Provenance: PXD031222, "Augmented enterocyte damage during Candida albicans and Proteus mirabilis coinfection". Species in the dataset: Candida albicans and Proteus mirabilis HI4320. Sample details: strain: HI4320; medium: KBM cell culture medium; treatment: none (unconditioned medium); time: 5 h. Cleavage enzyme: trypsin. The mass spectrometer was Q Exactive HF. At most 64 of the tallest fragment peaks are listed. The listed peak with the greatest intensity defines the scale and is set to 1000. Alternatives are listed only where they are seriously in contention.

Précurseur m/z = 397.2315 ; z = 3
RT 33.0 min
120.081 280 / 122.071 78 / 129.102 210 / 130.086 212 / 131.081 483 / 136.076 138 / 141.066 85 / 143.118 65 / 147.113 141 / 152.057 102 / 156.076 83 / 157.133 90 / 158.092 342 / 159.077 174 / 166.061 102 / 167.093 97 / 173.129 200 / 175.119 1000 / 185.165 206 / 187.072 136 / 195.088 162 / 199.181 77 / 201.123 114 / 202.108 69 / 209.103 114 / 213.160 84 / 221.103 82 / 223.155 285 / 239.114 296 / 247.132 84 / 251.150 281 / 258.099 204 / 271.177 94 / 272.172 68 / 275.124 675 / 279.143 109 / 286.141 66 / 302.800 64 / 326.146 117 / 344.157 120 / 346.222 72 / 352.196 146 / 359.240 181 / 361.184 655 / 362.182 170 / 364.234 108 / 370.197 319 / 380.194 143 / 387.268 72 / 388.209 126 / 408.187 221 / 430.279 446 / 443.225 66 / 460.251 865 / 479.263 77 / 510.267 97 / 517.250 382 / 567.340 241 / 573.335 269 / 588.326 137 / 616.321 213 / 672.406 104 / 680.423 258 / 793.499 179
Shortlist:
1. SATHLLHAALR	99%
Elemental formula: C52H88N18O14 | Theoretical neutral mass: 1188.6727 Da | Error: -0.1 ppm | Backbone bonds with an ion: 7 of 10 | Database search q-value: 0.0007 | Source protein: Alanine--tRNA ligase (alaS, B4EUV7) | Location: 565-575 | Taxon: Proteus mirabilis | Measured neutral mass: 1188.673 Da | Residues the ladder does not order: S1-A2, T3-H4, A9-L10
Ion assignments:
131.081  a2
141.066  b2-H2O
158.092  y1-NH3
159.077  b2
175.119  y1
271.177  y2-NH3
352.196  internal THL
359.240  y3
364.234  internal HLL
430.279  y4
510.267  b5
567.340  y5
680.423  y6
793.499  y7